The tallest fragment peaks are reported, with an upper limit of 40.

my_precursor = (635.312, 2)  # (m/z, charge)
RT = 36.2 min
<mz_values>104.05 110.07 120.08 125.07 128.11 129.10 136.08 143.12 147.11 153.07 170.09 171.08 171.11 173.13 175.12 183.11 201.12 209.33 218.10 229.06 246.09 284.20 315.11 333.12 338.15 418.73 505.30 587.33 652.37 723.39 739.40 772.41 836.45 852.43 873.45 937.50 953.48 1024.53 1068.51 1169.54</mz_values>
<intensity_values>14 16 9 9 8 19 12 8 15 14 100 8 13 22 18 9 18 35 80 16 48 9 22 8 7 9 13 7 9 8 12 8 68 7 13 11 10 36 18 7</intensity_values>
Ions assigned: imm M at 104.05, imm F at 120.08, y1-H2O at 129.10, y1 at 147.11, a2 at 218.10, b2-NH3 at 229.06, b2 at 246.09, b3-H2O at 315.11, b3 at 333.12, y8(2+) at 418.73, y5 at 505.30, y6 at 652.37, y7 at 739.40, y8 at 836.45, y9 at 937.50, y10 at 1024.53
First choice: NMSTPSFGSTLK
Chance of being right: 99%
PTMs: none; Monoisotopic mass: 1268.6071 Da; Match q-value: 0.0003; Stretches of unproven order: N1-M2, G8-L11

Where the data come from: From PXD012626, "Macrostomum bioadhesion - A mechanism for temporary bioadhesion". Species sampled: Macrostomum lignano. Sample conditions: strain: DV1; material: tail tissue; extract: deglycosylated. The protease here was trypsin. MS instrument: Q Exactive | fragmentation: HCD.